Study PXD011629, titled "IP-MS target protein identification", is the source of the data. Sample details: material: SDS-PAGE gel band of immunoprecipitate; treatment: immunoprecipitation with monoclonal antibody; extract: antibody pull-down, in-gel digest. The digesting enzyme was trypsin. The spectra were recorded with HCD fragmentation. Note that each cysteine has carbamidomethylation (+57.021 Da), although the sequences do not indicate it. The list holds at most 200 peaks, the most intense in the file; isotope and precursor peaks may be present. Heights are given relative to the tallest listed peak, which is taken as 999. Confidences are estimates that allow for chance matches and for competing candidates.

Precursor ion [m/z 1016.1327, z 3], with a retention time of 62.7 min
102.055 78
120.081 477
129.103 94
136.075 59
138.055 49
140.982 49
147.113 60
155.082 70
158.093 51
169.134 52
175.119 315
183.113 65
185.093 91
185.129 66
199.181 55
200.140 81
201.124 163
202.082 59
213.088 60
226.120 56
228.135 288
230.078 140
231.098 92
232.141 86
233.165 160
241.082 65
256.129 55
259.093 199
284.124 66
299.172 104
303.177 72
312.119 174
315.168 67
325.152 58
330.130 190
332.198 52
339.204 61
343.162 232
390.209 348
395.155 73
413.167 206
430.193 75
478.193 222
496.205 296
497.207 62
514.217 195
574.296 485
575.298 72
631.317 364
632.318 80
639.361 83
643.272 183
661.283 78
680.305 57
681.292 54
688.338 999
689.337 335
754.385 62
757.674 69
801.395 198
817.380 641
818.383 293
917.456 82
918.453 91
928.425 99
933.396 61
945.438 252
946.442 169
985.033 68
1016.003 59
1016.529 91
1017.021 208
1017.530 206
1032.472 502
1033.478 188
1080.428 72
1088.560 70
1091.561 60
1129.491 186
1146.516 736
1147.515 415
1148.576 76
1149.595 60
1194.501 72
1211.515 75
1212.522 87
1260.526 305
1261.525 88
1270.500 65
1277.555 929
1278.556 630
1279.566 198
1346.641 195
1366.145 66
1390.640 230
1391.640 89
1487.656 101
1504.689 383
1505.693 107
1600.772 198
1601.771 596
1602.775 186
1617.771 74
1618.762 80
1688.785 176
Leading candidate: EEATTFSNAM[Oxidation]LFALNIMNSQEGGPSSQR (prob. 99%)
Modifications: oxidation on M10 | Molecular formula: C127H200N36O47S2 | Share of listed intensity explained: 69% | Bonds covered: 17 of 27 | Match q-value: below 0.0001 | Neutral mass: 3045.376 Da | Residues whose order the peaks leave open: T4-L11, F12-A13, P24-S25
Peak identities:
a1 102.055
immonium F 120.081
GP internal 155.082
y1-17 158.093
y1 175.119
PS internal 185.093
AL internal 185.129
LN-28 internal 200.140
SN internal 202.082
LN internal 228.135
a2 231.098
b2-18 241.082
b2 259.093
ALN internal 299.172
y2 303.177
b3-18 312.119
b3 330.130
LFA internal 332.198
y3 390.209
b4-18 413.167
b5-18 514.217
y5 574.296
y5 isotope 575.298
y6 631.317
y6 isotope 632.318
b6-18 661.283
y7 688.338
y7 isotope 689.337
y8 817.380
y8 isotope 818.383
b9-18 933.396
y9 945.438
y9 isotope 946.442
y10 1032.472
y10 isotope 1033.478
b10-18 1080.428
y11-17 1129.491
y11 1146.516
y11 isotope 1147.515
b11-17 1194.501
b11 1211.515
b11 isotope 1212.522
y12-17 1260.526
y12-17 isotope 1261.525
y12 1277.555
y12 isotope 1278.556
y12 2nd isotope 1279.566
y13 1390.640
y13 isotope 1391.640
y14-17 1487.656
y14 1504.689
y14 isotope 1505.693
y15 1617.771
y15 isotope 1618.762
Probable second peptide in the scan: NDLSPASSGNAVYDFFIGR, charge 2, m/z 1015.49; its peaks: b2 230.078, y2 232.141, b3 343.162, b4 430.193, y5 639.361, y6 754.385, y7 917.456, y15 1600.772